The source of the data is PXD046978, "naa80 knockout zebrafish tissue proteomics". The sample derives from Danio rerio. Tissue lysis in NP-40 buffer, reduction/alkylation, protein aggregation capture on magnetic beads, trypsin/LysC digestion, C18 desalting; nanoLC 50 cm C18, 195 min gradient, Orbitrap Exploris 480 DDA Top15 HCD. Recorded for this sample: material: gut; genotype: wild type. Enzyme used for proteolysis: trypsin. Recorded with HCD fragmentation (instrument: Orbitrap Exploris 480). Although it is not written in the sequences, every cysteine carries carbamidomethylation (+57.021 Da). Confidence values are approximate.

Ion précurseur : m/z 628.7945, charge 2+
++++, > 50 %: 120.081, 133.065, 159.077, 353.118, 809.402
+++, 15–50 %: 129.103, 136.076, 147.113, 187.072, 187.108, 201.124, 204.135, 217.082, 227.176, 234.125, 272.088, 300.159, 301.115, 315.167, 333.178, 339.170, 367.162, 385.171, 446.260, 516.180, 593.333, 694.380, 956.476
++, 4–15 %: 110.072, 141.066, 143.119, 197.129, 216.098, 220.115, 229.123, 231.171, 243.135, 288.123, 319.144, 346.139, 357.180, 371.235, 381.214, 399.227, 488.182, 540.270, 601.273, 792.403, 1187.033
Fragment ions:
| m/z | ion |
|---|---|
| 147.11 | y1 +K |
| 204.14 | y2 +G |
| 333.18 | y3 +E |
| 446.26 | y4 +I |
| 593.33 | y5 +F |
| 694.38 | y6 +T |
| 809.40 | y7 +D |
| 956.48 | y8 +F |
| 187.07 | b2 +DA |
| 301.12 | b3 +N |
| 129.10 | y1-H2O |
| 187.11 | y2-NH3 |
| 315.17 | y3-H2O |
| 159.08 | a2 |
| 217.08 | internal DT |
| 243.14 | internal IE |
| 300.16 | internal IEG |
| 120.08 | imm. F |
Matches:
1. DANFDTFIEGK - 0.99
Mods: none
Calculated monoisotopic mass: 1255.5721 Da
Error: +1.9 ppm
Share of listed intensity explained: 49%
Cleavages seen: 9 of 10
Peptide ends: one end was not made by the enzyme
Order taken from the database: D1-A2